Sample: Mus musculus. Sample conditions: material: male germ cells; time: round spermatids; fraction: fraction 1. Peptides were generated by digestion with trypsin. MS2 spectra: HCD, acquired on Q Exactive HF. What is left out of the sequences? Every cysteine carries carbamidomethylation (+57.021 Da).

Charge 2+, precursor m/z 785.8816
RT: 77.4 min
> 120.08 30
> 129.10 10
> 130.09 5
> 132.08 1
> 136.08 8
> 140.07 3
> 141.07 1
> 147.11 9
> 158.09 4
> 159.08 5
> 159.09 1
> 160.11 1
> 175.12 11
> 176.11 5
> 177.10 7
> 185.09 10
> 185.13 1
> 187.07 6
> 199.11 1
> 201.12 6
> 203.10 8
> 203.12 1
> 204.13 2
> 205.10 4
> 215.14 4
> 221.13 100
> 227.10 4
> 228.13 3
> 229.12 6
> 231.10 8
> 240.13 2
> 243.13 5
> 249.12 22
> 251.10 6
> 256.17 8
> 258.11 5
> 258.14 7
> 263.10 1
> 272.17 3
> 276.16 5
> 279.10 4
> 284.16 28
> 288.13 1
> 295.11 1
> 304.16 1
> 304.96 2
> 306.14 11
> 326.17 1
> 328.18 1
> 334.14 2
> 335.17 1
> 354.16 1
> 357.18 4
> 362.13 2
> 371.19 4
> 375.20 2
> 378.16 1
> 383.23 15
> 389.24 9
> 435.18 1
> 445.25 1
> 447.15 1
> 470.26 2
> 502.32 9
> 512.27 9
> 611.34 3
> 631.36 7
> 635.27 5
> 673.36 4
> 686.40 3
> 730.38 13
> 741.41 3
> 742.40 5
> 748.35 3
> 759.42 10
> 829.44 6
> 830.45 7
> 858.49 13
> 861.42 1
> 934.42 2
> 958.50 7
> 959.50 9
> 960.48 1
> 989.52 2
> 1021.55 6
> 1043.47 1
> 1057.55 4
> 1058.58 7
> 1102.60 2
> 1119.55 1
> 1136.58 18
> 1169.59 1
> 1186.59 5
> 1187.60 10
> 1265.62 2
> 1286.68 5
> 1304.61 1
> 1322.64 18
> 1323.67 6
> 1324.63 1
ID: TFGEN(+0.98)YVQELLEK
Certainty: 99%
Modified residues: deamidation on N5 | Precursor error: -4.8 ppm | Cleavages seen: 11 of 12 | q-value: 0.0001 | Source protein: Pyridoxal phosphate homeostasis protein (Plpbp, Q9Z2Y8)
Identified fragments:
m/z 221.13: a2+
m/z 120.08: immonium F
m/z 249.12: b2+
m/z 1136.58: y9+
m/z 1322.64: y11+
m/z 858.49: y7+
m/z 306.14: b3+
m/z 759.42: y6+
m/z 129.10: y1-H2O+
m/z 147.11: y1+
m/z 389.24: y3+
m/z 502.32: y4+
m/z 136.08: immonium Y
m/z 631.36: y5+
m/z 258.14: y2-H2O+
m/z 177.10: internal-FG-CO
m/z 1021.55: y8+
m/z 187.07: internal-GE
m/z 251.10: internal-N(+0.98)Y-CO
m/z 276.16: y2+
m/z 243.13: internal-EL
m/z 130.09: y1-NH3+
m/z 742.40: y6-NH3+
m/z 159.08: internal-GE-CO
m/z 258.11: internal-QE
m/z 215.14: internal-EL-CO
m/z 205.10: internal-FG
m/z 357.18: internal-VQE
m/z 371.19: internal-QEL
m/z 279.10: internal-N(+0.98)Y
m/z 228.13: internal-VQ
m/z 741.41: y6-H2O+
m/z 470.26: internal-VQEL
m/z 334.14: internal-FGE
m/z 1265.62: y10+
m/z 378.16: internal-N(+0.98)YV
m/z 1304.61: y11-H2O+
m/z 288.13: b3-H2O+
m/z 1119.55: y9-NH3+
m/z 435.18: b4+